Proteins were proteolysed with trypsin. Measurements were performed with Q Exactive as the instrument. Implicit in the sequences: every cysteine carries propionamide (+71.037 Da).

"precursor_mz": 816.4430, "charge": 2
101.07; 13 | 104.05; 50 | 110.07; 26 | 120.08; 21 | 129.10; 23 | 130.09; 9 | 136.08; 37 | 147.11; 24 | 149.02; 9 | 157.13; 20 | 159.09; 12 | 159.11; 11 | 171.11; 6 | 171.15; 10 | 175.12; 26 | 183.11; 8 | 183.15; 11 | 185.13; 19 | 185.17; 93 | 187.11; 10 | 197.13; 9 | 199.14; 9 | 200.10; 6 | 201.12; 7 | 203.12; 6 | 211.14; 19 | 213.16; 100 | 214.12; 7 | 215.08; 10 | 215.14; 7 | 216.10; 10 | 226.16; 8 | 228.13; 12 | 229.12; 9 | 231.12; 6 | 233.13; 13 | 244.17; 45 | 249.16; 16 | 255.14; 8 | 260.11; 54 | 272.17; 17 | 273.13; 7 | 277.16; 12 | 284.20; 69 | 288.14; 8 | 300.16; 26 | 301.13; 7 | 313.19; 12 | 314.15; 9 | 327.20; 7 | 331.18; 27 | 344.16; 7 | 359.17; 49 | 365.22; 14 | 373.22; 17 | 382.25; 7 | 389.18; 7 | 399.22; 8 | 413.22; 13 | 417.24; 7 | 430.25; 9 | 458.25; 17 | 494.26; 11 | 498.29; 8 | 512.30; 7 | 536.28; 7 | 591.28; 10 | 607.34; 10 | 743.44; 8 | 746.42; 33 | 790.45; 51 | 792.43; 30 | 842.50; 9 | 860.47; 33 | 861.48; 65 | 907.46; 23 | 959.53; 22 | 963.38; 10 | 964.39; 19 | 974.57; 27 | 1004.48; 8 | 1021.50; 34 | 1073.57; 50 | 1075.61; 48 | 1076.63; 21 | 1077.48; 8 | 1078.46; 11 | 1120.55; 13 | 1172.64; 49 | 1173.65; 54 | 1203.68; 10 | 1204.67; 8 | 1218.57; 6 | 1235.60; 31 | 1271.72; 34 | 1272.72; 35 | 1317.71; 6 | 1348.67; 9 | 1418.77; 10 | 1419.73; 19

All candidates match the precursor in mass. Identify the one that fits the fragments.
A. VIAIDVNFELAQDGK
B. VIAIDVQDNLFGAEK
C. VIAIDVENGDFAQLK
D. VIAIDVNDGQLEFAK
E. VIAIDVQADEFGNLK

Answer: D
Matches among the b and y ions: 10 for A, 9 for B, 9 for C, 14 for D and 9 for E.

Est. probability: 90%
Identified fragments: 147.11 = y1+; 365.22 = y3+; 494.26 = y4+; 607.34 = y5+; 792.43 = y7+; 907.46 = y8+; 1021.50 = y9+; 1120.55 = y10+; 1235.60 = y11+; 1348.67 = y12+; 1419.73 = y13+; 213.16 = b2+; 284.20 = b3+; 512.30 = b5+; 129.10 = y1-H2O+; 130.09 = y1-NH3+; 201.12 = y2-NH3+; 1004.48 = y9-NH3+; 1218.57 = y11-NH3+; 185.17 = a2+; 300.16 = int(AID); 399.22 = int(AIDV); 101.07 = imm(Q); 120.08 = imm(F)